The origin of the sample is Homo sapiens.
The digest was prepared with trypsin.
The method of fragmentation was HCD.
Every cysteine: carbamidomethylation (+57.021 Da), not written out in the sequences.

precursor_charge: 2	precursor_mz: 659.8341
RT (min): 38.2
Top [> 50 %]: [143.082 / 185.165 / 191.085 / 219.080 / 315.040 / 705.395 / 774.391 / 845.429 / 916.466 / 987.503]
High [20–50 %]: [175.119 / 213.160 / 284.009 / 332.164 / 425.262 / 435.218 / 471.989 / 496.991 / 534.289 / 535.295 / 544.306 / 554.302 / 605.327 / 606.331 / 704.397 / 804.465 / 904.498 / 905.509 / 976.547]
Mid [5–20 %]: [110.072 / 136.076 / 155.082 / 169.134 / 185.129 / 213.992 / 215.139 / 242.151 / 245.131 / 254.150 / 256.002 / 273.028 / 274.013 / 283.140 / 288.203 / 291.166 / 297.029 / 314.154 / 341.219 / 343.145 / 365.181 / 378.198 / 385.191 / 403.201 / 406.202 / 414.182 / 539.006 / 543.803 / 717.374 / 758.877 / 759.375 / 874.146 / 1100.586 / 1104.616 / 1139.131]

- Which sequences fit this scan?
  - SMIAAAGYQ[+0.9840]HIR, 0.99

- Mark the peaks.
    110.07 H immonium
  136.08 Y immonium
  143.08 int AA
  175.12 y1
  185.13 int IA
  191.09 a2
  219.08 b2
  245.13 int MI
  288.20 y2
  314.15 b3-H2O
  332.16 b3
  385.19 b4-H2O
  403.20 b4
  425.26 y3
  554.30 y4
  717.37 y5
  774.39 y6
  845.43 y7
  916.47 y8
  987.50 y9
  1100.59 y10

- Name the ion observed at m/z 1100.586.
  That's y10 at m/z 1100.586, in other words the last 10 residues (IAAAGYQHIR), charge 1+.

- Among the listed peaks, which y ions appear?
  y1, y2, y3, y4, y5, y6, y7, y8, y9 and y10.

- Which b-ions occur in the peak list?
  b2, b3 and b4.